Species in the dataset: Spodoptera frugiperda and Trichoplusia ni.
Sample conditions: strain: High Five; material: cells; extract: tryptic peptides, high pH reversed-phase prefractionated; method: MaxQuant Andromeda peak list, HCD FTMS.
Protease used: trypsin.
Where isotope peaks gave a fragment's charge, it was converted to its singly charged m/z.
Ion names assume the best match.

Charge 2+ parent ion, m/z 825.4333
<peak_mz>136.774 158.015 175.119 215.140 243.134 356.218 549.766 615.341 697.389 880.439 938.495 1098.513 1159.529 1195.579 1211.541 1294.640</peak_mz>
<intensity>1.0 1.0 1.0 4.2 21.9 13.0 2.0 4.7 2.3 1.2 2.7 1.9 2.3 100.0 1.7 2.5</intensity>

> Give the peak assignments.
175.119 -> y1 +R | 615.341 -> y5 | 938.495 -> y8 +SHV | 549.766 -> y9++ +C[Carbamidomethyl] | 1195.579 -> y10 +P | 1294.640 -> y11 +V | 243.134 -> b2 +LE | 356.218 -> b3 +I | 215.140 -> a2

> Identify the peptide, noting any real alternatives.
LEIVPC[Carbamidomethyl]SHVGHVFR, probability 99%

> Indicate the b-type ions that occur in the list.
b2 and b3.

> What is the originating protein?
Polypeptide N-acetylgalactosaminyltransferase (LOC118271574, A0A9R0D7L8, Spodoptera frugiperda), residues 399 to 412; the same sequence is also encoded elsewhere (other genes: 2).

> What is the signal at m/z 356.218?
Peak m/z 356.218 -> b3: the first 3 residues (LEI), charge 1+.

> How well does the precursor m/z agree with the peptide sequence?
theoretical_mz=825.4327; error=+0.8 ppm.